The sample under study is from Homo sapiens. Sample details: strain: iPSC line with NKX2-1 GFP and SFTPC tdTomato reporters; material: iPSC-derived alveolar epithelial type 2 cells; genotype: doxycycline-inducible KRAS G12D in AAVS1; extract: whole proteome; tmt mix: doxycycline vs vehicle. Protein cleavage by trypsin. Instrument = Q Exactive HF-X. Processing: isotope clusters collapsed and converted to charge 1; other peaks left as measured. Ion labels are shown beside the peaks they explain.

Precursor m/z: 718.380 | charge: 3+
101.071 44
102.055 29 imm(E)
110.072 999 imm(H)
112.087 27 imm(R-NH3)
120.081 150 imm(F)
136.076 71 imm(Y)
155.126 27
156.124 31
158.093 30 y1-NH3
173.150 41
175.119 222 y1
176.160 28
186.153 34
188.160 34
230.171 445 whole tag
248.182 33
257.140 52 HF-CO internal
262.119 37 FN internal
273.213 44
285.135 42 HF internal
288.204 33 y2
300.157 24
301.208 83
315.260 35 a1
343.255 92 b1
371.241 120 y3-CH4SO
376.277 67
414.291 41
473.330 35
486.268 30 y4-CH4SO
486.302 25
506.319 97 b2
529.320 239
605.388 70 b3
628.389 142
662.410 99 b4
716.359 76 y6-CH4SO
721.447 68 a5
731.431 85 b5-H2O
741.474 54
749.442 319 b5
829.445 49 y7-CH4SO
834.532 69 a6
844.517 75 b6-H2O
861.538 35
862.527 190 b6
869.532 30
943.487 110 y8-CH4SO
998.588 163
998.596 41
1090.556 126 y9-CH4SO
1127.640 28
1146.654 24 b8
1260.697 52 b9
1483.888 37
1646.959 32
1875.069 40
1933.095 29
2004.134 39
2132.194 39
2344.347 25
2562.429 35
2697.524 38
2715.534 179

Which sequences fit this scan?
* (tmt)-LYVGSLHFNITEDM(ox)LR (almost certain)